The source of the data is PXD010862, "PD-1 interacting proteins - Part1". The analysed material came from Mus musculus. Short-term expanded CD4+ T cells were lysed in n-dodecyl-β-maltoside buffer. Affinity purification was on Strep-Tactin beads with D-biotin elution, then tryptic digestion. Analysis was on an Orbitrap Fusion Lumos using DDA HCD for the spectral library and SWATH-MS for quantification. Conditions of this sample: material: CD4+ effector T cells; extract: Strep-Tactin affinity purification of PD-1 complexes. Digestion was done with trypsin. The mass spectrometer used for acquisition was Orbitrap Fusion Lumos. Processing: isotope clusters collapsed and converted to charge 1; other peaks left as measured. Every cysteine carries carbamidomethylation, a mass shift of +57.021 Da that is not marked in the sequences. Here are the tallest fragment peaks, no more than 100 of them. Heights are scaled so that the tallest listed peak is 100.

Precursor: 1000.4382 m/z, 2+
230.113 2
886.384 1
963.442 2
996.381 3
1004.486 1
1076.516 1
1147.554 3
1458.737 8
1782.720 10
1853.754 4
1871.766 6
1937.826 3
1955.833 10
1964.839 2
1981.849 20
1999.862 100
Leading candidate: TQLEELEDELQATEDAK plus a calcium ion in place of two protons (+37.947 Da), site not determined
Conf.: 40%
Peaks accounted for: b2 = 230.113, b8 = 996.381, y9 = 1004.486, b15 = 1782.720, b16 = 1853.754, p = 1999.862